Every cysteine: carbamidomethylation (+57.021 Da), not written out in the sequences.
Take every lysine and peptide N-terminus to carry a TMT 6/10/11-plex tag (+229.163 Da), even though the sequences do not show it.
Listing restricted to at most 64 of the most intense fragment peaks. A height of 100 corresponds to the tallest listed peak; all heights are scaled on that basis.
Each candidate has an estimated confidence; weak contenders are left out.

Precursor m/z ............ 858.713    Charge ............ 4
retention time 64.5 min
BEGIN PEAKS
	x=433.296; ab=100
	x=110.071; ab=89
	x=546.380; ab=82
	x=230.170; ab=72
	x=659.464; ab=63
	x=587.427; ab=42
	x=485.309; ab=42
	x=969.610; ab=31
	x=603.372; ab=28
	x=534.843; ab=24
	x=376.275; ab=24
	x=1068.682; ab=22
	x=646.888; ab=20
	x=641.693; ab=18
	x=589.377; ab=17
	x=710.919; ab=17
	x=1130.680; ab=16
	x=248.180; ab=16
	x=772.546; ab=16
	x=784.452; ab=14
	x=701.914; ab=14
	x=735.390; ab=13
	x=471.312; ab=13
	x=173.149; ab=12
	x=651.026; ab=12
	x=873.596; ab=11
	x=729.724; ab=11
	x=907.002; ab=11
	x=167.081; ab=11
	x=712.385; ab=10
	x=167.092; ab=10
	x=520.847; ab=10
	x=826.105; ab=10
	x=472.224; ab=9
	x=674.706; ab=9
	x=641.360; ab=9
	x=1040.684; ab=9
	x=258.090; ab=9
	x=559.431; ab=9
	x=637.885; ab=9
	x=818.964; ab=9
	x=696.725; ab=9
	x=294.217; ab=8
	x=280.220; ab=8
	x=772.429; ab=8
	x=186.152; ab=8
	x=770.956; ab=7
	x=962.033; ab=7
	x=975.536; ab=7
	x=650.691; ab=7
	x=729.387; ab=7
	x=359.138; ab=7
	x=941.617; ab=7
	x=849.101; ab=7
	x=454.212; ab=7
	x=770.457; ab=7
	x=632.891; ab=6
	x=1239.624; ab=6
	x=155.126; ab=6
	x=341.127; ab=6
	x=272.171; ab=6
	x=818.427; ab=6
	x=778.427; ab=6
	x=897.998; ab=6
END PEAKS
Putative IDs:
1. KPVGEVHSQFSTGHANS(ph)PCTIIIGK, 80%
2. KPVGEVHSQFS(ph)TGHANSPCTIIIGK, 15%
Peak labels for the first candidate:
y1	376.275
y2	433.296
y3	546.380
y4	659.464
y5	772.546
y6	873.596
y8	1130.680
b1	587.427
b1(2+)	294.217
b5	969.610
b5(2+)	485.309
b6	1068.682
b6(2+)	534.843
b7(2+)	603.372
b8(2+)	646.888
b9(2+)	710.919
b10(2+)	784.452
b13(2+)	907.002
b14(2+)	975.536
b14(3+)	650.691
b16(3+)	712.385
b8-H2O(2+)	637.885
b9-H2O(2+)	701.914
b11-H2O(2+)	818.964
b13-H2O(2+)	897.998
a1	559.431
a5	941.617
a6	1040.684
int. PC	258.090
int. PCT-H2O	341.127
int. PCT	359.138
int. PCTI	472.224
immonium H	110.071
tag ion	230.170
b14(3+)+i	651.026

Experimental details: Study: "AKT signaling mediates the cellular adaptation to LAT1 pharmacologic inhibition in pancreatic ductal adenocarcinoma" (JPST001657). This sample is of Homo sapiens origin. The proteins were cleaved with trypsin. These spectra were measured on Q Exactive.